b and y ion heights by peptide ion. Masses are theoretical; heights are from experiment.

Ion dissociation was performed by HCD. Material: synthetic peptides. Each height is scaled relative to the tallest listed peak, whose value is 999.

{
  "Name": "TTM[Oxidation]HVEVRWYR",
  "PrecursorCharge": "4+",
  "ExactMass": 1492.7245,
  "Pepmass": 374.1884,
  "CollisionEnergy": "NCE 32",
  "mz_array": [175.1190,203.1026,338.1823,340.6850,382.2052,390.2192,431.2170,454.7405,464.8996,504.2747,524.2616,572.8041,646.3218,779.4311],
  "intensity_array": [380,20,70,30,629,799,70,360,30,959,150,999,30,20],
  "annotation": ["y1","b2","y2","y4²⁺","y8³⁺","y5²⁺","y9³⁺","y6²⁺","y10³⁺","y7²⁺","y3","y8²⁺","y9²⁺","y5"]
}

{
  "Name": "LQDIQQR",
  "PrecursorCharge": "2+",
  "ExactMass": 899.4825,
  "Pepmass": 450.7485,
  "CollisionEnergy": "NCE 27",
  "mz_array": [175.1190,242.1499,303.1775,357.1768,394.2065,431.2361,544.3202,659.3471,787.4057],
  "intensity_array": [40,240,60,100,70,130,150,999,150],
  "annotation": ["y1","b2","y2","b3","y6²⁺","y3","y4","y5","y6"]
}

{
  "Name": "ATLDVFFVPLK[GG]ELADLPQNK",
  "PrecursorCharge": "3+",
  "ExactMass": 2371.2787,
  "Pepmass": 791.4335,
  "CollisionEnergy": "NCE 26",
  "mz_array": [147.1128,173.0921,261.1557,286.1761,401.2031,486.2671,500.2715,599.3511,635.3435,647.3399,714.3781,737.9006,740.4119,785.4152,789.9461,794.4083,863.4803,893.4767,898.4993,937.0145,986.5488,1027.5419,1044.0623,1100.6042,1269.6797,1479.8165],
  "intensity_array": [20,140,40,10,240,390,230,170,50,70,170,10,999,340,290,80,250,100,100,490,120,110,190,120,20,190],
  "annotation": ["y1","b2","y2","b3","b4","y4","b5","y5","y10²⁺","b6","y6","b12²⁺","y12²⁺","y7","y13²⁺","b7","y14²⁺","b8","y8","y15²⁺","y16²⁺","y9","y17²⁺","y18²⁺","y10","y12"]
}

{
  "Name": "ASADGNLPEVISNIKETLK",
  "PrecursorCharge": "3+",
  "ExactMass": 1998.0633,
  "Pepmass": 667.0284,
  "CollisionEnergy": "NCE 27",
  "mz_array": [147.1128,159.0764,260.1969,345.1405,361.2445,402.1619,466.7742,490.2871,523.3162,572.8505,618.3821,629.2889,637.3718,685.8981,731.4662,742.4401,799.4616,827.9724,845.5091,885.4858,921.0044,932.5411,954.4527,964.5204,1045.6252,1144.6936,1273.7362,1370.7889],
  "intensity_array": [30,210,10,50,20,10,30,20,10,30,20,40,40,999,20,210,80,310,30,350,260,120,10,50,70,30,20,160],
  "annotation": ["y1","b2","y2","b4","y3","b5","y8²⁺","y4","y9²⁺","y10²⁺","y5","b7","y11²⁺","y12²⁺","y6","y13²⁺","y14²⁺","y15²⁺","y7","y16²⁺","y17²⁺","y8","b10","y18²⁺","y9","y10","y11","y12"]
}

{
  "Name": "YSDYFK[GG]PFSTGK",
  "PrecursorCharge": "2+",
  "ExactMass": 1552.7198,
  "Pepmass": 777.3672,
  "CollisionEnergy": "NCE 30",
  "mz_array": [147.1128,204.1343,251.1026,305.1819,366.1296,392.2140,439.7402,513.2744,529.1929,539.2824,594.8060,636.3351,652.3195,676.2613,695.8355,878.4730,918.3992,1025.5415,1162.5204,1188.6047,1303.6317,1390.6637],
  "intensity_array": [40,80,130,70,300,120,10,60,50,50,70,999,50,40,50,340,150,270,20,90,70,40],
  "annotation": ["y1","y2","b2","y3","b3","y4","y7²⁺","y8²⁺","b4","y5","y9²⁺","y6","y10²⁺","b5","y11²⁺","y7","b6","y8","b8","y9","y10","y11"]
}

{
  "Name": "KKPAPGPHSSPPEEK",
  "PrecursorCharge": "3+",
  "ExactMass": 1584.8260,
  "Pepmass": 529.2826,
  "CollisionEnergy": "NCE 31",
  "mz_array": [129.1022,147.1128,257.1972,276.1554,407.2401,450.7561,502.2508,504.2433,532.7540,581.2804,599.3035,616.7990,655.8462,665.3253,686.3356,720.3675,729.3728,773.3676,910.4265,1007.4792,1064.5007,1161.5535],
  "intensity_array": [490,80,140,130,20,20,20,50,40,999,130,160,50,869,30,50,210,70,20,40,20,70],
  "annotation": ["b2²⁺","y1","b2","y2","b8²⁺","b9²⁺","y4","y9²⁺","y10²⁺","y11²⁺","y5","y12²⁺","b13²⁺","y13²⁺","y6","b14²⁺","y14²⁺","y7","y8","y9","y10","y11"]
}

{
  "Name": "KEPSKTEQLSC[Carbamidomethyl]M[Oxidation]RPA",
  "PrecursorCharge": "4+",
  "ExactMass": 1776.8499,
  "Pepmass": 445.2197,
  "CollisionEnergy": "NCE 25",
  "mz_array": [187.1077,258.1448,325.6411,343.2088,369.1571,376.8680,464.7404,490.2442,521.2824,531.2571,550.5922,564.7984,644.8137,650.2749,737.3069],
  "intensity_array": [200,100,300,400,200,300,999,899,699,400,400,400,100,899,300],
  "annotation": ["y2","b2","y5²⁺","y3","y6²⁺","b10³⁺","b8²⁺","y4","b9²⁺","b13³⁺","y14³⁺","b10²⁺","b11²⁺","y5","y6"]
}